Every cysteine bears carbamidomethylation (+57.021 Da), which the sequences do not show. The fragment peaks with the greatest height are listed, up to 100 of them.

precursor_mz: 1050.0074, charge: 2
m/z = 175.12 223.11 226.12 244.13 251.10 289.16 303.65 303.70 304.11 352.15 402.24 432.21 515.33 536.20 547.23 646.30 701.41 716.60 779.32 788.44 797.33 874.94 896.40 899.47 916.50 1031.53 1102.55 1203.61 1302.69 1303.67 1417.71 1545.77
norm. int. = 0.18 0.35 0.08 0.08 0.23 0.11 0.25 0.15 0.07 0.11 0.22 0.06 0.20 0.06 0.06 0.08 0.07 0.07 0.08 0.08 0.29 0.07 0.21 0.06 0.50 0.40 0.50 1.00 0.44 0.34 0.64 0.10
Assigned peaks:
175.12,y1
223.11,a2
244.13,int DK
251.10,b2
289.16,y2
304.11,int TSD
352.15,b3
402.24,y3
432.21,int TSDK
515.33,y4
536.20,b5-H2O
701.41,y5
779.32,b7-H2O
788.44,y6
797.33,b7
896.40,b8
899.47,y7-NH3
916.50,y7
1031.53,y8
1102.55,y9
1203.61,y10
1302.69,y11
1417.71,y12
Shortlist:
- SYTSDKDVTADQSWIINR, 99%
Elemental formula: C90H139N25O33; Mass error: +1.7 ppm; Explained intensity: 83%; Bond coverage: 14 of 17; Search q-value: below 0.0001; Taxon: Streptococcus mutans; Order not shown by the fragments: S1-Y2, S4-K6

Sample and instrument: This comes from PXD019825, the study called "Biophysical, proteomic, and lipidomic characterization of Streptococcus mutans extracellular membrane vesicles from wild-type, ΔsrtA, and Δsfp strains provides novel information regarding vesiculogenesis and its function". Origin (species): Streptococcus mutans serotype C. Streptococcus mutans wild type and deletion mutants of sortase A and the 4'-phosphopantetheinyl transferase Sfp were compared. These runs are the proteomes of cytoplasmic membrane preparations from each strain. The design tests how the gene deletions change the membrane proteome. Sample details: material: cytoplasmic membrane; medium: Terleckyj defined medium; genotype: wild type. Proteolysis was carried out with trypsin. The instrument was Q Exactive HF.